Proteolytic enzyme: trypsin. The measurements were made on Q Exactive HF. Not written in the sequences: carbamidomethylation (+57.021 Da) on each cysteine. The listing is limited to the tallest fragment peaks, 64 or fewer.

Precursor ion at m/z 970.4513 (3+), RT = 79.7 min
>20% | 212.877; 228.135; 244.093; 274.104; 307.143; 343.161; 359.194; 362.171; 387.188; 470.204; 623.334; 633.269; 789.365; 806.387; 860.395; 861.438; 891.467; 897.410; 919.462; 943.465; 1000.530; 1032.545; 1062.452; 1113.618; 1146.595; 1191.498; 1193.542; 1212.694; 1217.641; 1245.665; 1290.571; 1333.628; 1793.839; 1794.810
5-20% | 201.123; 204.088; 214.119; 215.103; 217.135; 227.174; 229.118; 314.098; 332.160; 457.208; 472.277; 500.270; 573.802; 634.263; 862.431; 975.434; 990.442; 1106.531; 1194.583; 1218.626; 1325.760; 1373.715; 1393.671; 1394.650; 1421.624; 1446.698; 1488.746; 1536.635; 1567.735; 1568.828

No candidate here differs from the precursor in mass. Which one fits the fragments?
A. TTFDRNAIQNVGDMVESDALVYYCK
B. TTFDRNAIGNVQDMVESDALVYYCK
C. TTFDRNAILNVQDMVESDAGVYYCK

The answer is C, TTFDRNAILNVQDMVESDAGVYYCK. Matched b and y fragment ions: 5 for A, 5 for B and 20 for C.

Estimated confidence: 0.99
Identified fragments: 307.143 (y2 +CK) | 470.204 (y3 +Y) | 633.269 (y4 +Y) | 789.365 (y6 +GV) | 860.395 (y7 +A) | 975.434 (y8 +D) | 1062.452 (y9 +S) | 1191.498 (y10 +E) | 1290.571 (y11 +V) | 1421.624 (y12 +M) | 1536.635 (y13 +D) | 806.387 (b7) | 919.462 (b8 +I) | 1032.545 (b9 +L) | 1146.595 (b10 +N) | 573.802 (b10++) | 1245.665 (b11 +V) | 623.334 (b11++) | 1373.715 (b12 +Q) | 1488.746 (b13 +D) | 332.160 (b3-H2O) | 891.467 (a8) | 201.123 (int. VE-CO) | 214.119 (int. NV) | 227.174 (int. IL) | 228.135 (int. LN) | 229.118 (int. VE) | 244.093 (int. QD) | 274.104 (int. SDA) | 343.161 (int. VQD) | 457.208 (int. NVQD)